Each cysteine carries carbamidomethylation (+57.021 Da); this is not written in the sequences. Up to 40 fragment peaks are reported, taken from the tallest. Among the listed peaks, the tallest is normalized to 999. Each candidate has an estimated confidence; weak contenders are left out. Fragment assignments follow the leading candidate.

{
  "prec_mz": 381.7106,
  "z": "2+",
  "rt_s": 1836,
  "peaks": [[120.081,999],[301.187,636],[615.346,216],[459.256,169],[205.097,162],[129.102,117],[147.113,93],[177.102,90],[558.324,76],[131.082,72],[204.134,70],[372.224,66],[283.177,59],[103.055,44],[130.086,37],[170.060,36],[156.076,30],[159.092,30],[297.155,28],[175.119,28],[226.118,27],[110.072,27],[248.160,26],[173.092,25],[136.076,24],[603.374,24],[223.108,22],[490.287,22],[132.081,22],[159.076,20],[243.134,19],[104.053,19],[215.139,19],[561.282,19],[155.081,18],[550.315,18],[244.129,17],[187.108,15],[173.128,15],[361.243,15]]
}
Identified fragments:
120.081: imm F
301.187: y3
615.346: y7
459.256: y5
205.097: b2
129.102: y1-H2O
147.113: y1
177.102: a2
558.324: y6
131.082: internal SA-CO
204.134: y2
372.224: y4
283.177: y3-H2O
130.086: y1-NH3
226.118: internal APG
159.076: internal SA
155.081: internal PG
244.129: internal GVS
187.108: y2-NH3
Likeliest peptide: FGVSAPGK [99%]
PTMs: none
Calculated mass: 761.4072 Da
Precursor mass error: -0.7 ppm
Share of listed intensity explained: 85%
Bonds covered: 7 of 7
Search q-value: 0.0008
From protein: Protein AHNAK2 (AHNAK2, Q8IVF2)
Precursor neutral mass: 761.407 Da
Order not fixed by the main ion series: none

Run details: Species sampled: Homo sapiens. Sample details: material: tumor tissue; clinical group: papillary craniopharyngioma. Protease: trypsin. The fragmentation method was HCD, and the measurements were made on Q Exactive Plus.